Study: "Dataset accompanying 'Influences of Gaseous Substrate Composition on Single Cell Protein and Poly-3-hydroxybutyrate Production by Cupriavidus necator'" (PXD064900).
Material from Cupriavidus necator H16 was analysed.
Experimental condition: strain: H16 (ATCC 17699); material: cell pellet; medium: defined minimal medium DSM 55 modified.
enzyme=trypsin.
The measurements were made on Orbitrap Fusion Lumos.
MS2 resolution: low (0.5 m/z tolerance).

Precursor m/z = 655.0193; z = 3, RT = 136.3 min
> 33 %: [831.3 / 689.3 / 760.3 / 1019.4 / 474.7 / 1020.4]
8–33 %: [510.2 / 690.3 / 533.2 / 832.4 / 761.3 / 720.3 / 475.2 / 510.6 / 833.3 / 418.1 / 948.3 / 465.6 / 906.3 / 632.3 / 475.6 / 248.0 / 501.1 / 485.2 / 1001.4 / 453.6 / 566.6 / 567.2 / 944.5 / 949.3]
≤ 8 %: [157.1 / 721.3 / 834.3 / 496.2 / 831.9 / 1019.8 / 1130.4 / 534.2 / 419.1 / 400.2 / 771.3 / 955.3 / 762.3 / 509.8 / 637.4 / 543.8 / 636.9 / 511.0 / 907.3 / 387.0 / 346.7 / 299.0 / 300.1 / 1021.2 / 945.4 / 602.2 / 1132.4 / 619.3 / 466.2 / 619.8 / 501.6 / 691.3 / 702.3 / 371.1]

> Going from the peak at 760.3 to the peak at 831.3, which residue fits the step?
The residue mass of alanine (A) is 71.0, which matches the gap of 71.0.

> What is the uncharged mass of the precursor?
It is 1962.036 Da, since (m/z − 1.00728) × 3 gives that value.

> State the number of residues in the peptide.
19 residues.

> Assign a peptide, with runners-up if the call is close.
M[Oxidation]TKTELIDAIAAGVDGLTK - 99%

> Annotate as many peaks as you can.
248.0 (y_2), 400.2 (y_4-H2O), 418.1 (y_4), 419.1 (y_4 iso1), 474.7 (b_8^2), 501.1 (b_9-H2O^2), 510.2 (b_9^2), 533.2 (y_5), 534.2 (y_5 iso1), 567.2 (b_10^2), 602.2 (b_11^2), 632.3 (y_6), 689.3 (y_7), 690.3 (y_7 iso1), 702.3 (b_6-H2O), 720.3 (b_6), 721.3 (b_6 iso1), 760.3 (y_8), 761.3 (y_8 iso1), 831.3 (y_9), 944.5 (y_10), 945.4 (y_10 iso1), 948.3 (b_8), 949.3 (b_8 iso1), 1001.4 (b_9-H2O), 1019.4 (b_9), 1130.4 (y_12), 1132.4 (b_10)

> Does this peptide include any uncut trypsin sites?
1; cleavage was missed after K3.

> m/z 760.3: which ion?
The peak at m/z 760.3 is y_8: the last 8 residues (AGVDGLTK), charge 1+.

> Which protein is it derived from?
DNA-binding protein HU family (hupB2, Q0K5I0), residues 1 to 19.